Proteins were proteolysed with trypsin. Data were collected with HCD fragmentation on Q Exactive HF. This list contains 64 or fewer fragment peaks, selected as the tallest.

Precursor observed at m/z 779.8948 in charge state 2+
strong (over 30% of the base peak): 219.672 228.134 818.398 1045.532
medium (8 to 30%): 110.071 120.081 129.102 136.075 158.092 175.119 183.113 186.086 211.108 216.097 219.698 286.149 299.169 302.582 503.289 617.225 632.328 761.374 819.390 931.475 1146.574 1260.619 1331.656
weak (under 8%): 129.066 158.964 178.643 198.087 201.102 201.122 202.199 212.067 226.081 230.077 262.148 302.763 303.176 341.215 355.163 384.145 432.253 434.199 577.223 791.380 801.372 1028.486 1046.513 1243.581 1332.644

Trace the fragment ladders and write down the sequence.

A precursor at m/z 779.8948 with charge 2+ means a neutral mass of 1557.775 Da.

y fragments, read from the C-terminus, starting with one water and one proton (19.018):
y1 175.119: +156.101 = R
y2 303.176: +128.057 = Q
y4 503.289: +200.113 = a gap that may be L/I + S, or T + V (this step gives no order)
y5 632.328: +129.039 = E
y6 761.374: +129.046 = E
y7 818.398: +57.024 = G
y8 931.475: +113.077 = L/I
y9 1045.532: +114.057 = N
y10 1146.574: +101.042 = T
y11 1260.619: +114.045 = N
y12 1331.656: +71.037 = A
The gap from the last y ion to the whole peptide (MH+) is 227.13, which corresponds to a gap that may be A + R, or L/I + N, or Q + V (this step gives no order)

Series: b; read from: N-terminus; start: a proton (1.007):
b2 228.134: +227.127 = a gap that may be A + R, or L/I + N, or Q + V (this step gives no order)
b3 299.169: +71.035 = A

These steps get as far as <227.127>ANTNLGEE<200.113>QR, leaving the gaps open. I and L are not distinguished.

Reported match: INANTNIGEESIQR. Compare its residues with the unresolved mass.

IN weighs 227.127, for the gap of 227.127.
SI weighs 200.116, for the gap of 200.113.
The whole peptide comes to 1557.775 Da, against 1557.775 measured.

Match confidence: confident, 99%
Fragment assignments: y1-NH3 158.092; y1 175.119; internal SI-H2O 183.113; internal NA 186.086; internal NT-H2O 198.087; internal SI 201.122; b2-NH3 211.108; internal NT 216.097; b2 228.134; y2-NH3 286.149; b3 299.169; y2 303.176; y4 503.289; y5 632.328; y6 761.374; y7-NH3 801.372; y7 818.398; y8 931.475; y9-NH3 1028.486; y9 1045.532; y10 1146.574; y11-NH3 1243.581; y11 1260.619; y12 1331.656